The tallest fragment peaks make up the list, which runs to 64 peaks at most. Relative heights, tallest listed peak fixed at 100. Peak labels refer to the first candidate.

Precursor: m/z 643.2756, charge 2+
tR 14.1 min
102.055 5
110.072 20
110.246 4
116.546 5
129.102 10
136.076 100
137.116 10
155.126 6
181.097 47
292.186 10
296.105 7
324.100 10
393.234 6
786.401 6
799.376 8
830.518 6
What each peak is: 102.055 = imm(E) | 110.072 = imm(H) | 136.076 = imm(Y) | 137.116 = y1-H2O | 155.126 = y1 | 292.186 = y2 | 296.105 = a2 | 324.100 = b2 | 393.234 = y3 | 799.376 = y6
Interpretation: YC[+57.0215]YYNETHK[+8.0142]
ID confidence: 0.99
Lower-ranked matches: n/a
Precursor error: +3.2 ppm
Intensity explained: 70%
Residues the ladder does not order: Y1-C2, Y4-E6

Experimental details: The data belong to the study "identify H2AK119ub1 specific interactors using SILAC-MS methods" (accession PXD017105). Sample source (organism): Homo sapiens. The sample: strain: HEK293T; material: nuclear extract pull-down; extract: mononucleosome pull-down, in-gel digest; bait: H2AK119ub1 mononucleosome and unmodified H2A mononucleosome mixed. For digestion, trypsin was used. Instrument and fragmentation method: Q Exactive, HCD.